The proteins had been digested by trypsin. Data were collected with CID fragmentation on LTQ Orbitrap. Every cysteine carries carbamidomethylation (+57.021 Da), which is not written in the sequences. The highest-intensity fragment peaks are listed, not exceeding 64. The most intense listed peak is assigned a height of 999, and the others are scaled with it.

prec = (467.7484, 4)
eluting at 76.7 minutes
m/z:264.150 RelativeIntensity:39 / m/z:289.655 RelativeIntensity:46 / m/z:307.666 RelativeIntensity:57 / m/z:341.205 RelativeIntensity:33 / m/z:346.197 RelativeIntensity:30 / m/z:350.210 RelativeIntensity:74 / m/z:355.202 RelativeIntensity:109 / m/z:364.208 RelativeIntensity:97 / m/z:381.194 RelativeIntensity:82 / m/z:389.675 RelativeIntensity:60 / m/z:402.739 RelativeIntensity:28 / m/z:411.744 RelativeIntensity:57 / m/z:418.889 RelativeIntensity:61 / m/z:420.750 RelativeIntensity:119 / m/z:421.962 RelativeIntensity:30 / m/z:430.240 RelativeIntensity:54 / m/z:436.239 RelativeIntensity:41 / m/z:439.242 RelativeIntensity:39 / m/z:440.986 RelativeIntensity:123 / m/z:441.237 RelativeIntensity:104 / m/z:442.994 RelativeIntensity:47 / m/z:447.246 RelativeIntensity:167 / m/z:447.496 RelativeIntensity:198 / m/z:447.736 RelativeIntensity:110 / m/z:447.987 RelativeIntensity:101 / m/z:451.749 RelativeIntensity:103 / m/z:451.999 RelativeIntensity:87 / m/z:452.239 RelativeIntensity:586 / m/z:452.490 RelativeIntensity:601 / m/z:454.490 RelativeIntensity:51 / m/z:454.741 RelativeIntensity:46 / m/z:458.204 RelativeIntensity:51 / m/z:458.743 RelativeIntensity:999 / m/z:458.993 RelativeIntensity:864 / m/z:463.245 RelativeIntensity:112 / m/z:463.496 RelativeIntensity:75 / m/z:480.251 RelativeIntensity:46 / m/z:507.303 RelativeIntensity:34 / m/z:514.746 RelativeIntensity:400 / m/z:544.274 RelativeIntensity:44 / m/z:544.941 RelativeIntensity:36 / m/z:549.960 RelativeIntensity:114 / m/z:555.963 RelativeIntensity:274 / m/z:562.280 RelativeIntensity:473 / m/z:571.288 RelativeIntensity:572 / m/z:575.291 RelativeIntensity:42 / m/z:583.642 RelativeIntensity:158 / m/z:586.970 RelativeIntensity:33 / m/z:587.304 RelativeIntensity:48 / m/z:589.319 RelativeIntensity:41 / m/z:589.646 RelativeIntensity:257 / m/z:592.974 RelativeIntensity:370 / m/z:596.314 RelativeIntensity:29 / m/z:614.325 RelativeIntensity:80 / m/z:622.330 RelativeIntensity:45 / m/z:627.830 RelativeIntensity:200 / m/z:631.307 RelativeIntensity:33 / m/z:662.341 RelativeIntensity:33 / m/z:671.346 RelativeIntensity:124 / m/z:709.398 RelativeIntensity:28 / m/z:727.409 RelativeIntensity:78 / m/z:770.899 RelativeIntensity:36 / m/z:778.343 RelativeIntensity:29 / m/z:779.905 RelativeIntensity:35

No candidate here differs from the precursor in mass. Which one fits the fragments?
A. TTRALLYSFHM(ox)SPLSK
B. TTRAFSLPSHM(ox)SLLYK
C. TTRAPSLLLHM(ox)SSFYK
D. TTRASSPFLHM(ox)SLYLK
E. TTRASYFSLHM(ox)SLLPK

Choice C, TTRAPSLLLHM(ox)SSFYK. Ion matches (b and y): 4 for A, 5 for B, 22 for C, 4 for D and 4 for E.

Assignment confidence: high, 99%
Matched peaks:
- 571.288: y9(2+)
- 562.280: y9-18(2+)
- 514.746: y8(2+)
- 555.963: y14(3+)
- 589.646: y15(3+)
- 627.830: y10(2+)
- 671.346: y11(2+)
- 420.750: b8(2+)
- 463.245: precursor-18(4+)
- 355.202: b7-18(2+)
- 451.749: precursor-64(4+)
- 364.208: b7(2+)
- 451.999: precursor-64(4+) isotope
- 381.194: y9(3+)
- 614.325: b6
- 727.409: b7
- 463.496: precursor-17(4+)
- 418.889: y10(3+)
- 389.675: y6(2+)
- 307.666: b6(2+)
- 411.744: b8-18(2+)
- 430.240: b4
- 458.204: y7(2+)
- 480.251: y12(3+)
- 544.274: y4
- 264.150: b5(2+)
- 770.899: b14-18(2+)
- 779.905: b14(2+)
- 631.307: y5
- 662.341: y11-18(2+)
- 596.314: b6-18
- 778.343: y6
- 709.398: b7-18